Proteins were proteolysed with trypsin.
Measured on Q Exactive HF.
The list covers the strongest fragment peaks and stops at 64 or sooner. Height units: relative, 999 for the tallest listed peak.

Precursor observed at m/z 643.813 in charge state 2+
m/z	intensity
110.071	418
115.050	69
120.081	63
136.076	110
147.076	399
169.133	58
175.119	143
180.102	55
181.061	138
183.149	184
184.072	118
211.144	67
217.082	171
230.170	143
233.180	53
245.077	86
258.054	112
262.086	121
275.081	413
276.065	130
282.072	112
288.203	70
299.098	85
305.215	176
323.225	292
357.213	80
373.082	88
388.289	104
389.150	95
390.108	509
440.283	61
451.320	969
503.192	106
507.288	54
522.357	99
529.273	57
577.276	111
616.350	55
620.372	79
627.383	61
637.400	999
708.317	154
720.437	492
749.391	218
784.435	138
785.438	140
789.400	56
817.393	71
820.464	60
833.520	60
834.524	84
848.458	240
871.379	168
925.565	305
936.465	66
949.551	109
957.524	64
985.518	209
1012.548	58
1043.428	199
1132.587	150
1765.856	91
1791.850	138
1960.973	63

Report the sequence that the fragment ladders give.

The precursor ion (m/z 643.813, charge 2+) has a neutral mass of 1285.611 Da.

y ladder as read from the C-terminus, with water plus a proton (19.018) as the base:
y1 451.320: +432.302 = K(+304.21)
y2 637.400: +186.080 = W
y3 784.435: +147.035 = M(+15.99)
y5 1012.548: +228.113 = maybe D + L/I, or E + V, or M + P; order not shown
Last y -> MH+ (whole peptide): 274.07 = maybe C(+57.02) + N; order not shown

Beginning at a proton (1.007), read the b ions from the N-terminus:
b2 275.081: +274.074 = maybe C(+57.02) + N; order not shown
b3 390.108: +115.027 = D
b4 503.192: +113.084 = L/I
Last b -> MH+ - H2O (whole peptide): 765.42 = a gap of unknown composition

From these steps alone: [274.074]DLM(ox)WK(tmtpro). Mass does not tell L from I, so L stands for either.

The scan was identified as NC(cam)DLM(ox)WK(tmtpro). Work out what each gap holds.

274.074: NC(cam), 274.074 by calculation
Peptide mass: 1285.612 Da (calculated).

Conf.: 0.99
Annotated peaks: 637.400 = y2; 451.320 = y1; 390.108 = b3; 720.437 = y3-CH4SO; 275.081 = b2; 305.215 = cleaved tag; 785.438 = y3 isotope; 784.435 = y3; 258.054 = b2-NH3; 503.192 = b4; 389.150 = internal C(cam)DL; 373.082 = b3-NH3; 620.372 = y2-NH3; 833.520 = y4-CH4SO; 1012.548 = y5